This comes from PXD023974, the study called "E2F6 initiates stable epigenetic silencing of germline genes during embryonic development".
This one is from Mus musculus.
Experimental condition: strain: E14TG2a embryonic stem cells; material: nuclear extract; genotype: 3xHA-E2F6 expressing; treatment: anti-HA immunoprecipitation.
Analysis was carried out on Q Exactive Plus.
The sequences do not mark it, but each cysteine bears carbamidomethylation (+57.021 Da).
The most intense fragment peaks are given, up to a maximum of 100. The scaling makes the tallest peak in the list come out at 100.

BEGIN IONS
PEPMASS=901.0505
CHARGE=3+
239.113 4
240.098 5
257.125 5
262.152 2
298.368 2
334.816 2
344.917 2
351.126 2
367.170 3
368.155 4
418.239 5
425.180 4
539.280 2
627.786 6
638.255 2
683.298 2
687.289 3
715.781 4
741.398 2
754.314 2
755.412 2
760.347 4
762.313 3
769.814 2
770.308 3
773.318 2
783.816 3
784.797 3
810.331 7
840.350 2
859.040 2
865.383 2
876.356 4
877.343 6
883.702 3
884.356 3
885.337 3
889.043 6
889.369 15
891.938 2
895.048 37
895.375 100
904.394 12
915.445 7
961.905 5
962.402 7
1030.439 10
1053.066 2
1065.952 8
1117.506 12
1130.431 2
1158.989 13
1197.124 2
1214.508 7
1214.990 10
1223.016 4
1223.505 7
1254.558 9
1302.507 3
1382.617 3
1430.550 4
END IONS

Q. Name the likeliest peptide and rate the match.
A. QQQGEAHDGACHQHSDCSHLGVSR
Certainty: 99%

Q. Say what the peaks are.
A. 239.113 (b2-H2O); 240.098 (b2-NH3); 257.125 (b2); 262.152 (y2); 367.170 (b3-H2O); 368.155 (b3-NH3); 418.239 (y4); 425.180 (b4-NH3); 627.786 (y11^2); 683.298 (y12-NH3^2); 715.781 (b13-NH3^2); 755.412 (y7); 760.347 (y13^2); 762.313 (b7-NH3); 783.816 (b14-H2O^2); 840.350 (y14^2); 876.356 (b8-H2O); 877.343 (b8-NH3); 885.337 (b16-NH3^2); 895.048 (p-H2O^3); 895.375 (p-NH3^3); 904.394 (y16^2); 915.445 (y8); 961.905 (y17^2); 962.402 (y17^2 isotope); 1065.952 (y19^2); 1117.506 (y10); 1158.989 (y21^2); 1214.508 (y22-NH3^2); 1214.990 (y22-NH3^2 isotope); 1223.016 (y22^2); 1223.505 (y22^2 isotope); 1254.558 (y11); 1302.507 (b12-NH3); 1382.617 (y12); 1430.550 (b13-NH3)

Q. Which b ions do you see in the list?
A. b2.

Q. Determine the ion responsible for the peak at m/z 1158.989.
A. m/z 1158.989 corresponds to y21^2, i.e. the last 21 residues (GEAHDGACHQHSDCSHLGVSR), charge 2+.

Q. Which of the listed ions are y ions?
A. y2, y4, y7, y8, y10, y11, y12, y13, y14, y16, y17, y19, y21 and y22.

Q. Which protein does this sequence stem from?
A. Protein Jade-1 (Jade1, Q6ZPI0), residues 752 to 775.